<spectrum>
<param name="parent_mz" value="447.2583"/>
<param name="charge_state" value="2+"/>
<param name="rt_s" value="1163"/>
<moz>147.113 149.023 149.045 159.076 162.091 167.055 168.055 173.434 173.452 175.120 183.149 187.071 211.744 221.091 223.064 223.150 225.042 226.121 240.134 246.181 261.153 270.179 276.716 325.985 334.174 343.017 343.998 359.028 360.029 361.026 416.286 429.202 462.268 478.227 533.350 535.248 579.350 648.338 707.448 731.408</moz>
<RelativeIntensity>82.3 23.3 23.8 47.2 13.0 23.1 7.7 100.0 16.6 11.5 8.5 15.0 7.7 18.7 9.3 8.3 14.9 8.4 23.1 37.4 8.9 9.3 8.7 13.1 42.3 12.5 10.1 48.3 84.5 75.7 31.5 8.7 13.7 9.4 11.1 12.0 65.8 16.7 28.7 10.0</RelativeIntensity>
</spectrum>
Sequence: GEKYGLVK, 99%
Formula: C41H68N10O12; Calculated mass: 892.5018 Da; Precursor mass error: +0.3 ppm; Share of listed intensity explained: 40%; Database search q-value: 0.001; From protein: Pyruvate:ferredoxin oxidoreductase (pfo, Q183B6); Protein positions: 294-301; Taxon: Clostridioides difficile; Order taken from the database: G1-E2
Annotation:
147.113,y1
579.350,y5
159.076,a2
334.174,internal YGL
246.181,y2
416.286,y4
707.448,y6
648.338,b6
187.071,b2
462.268,internal KYGL
535.248,b5
478.227,b4
270.179,internal GLV

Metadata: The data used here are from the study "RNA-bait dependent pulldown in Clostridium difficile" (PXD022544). Sample origin: Clostridioides difficile 630. Recorded for this sample: strain: 630; material: cell lysate; extract: RNA-bait pull-down eluate (streptavidin beads). Enzymatic digestion was performed using trypsin. Note that the data were acquired on Orbitrap Fusion with HCD fragmentation.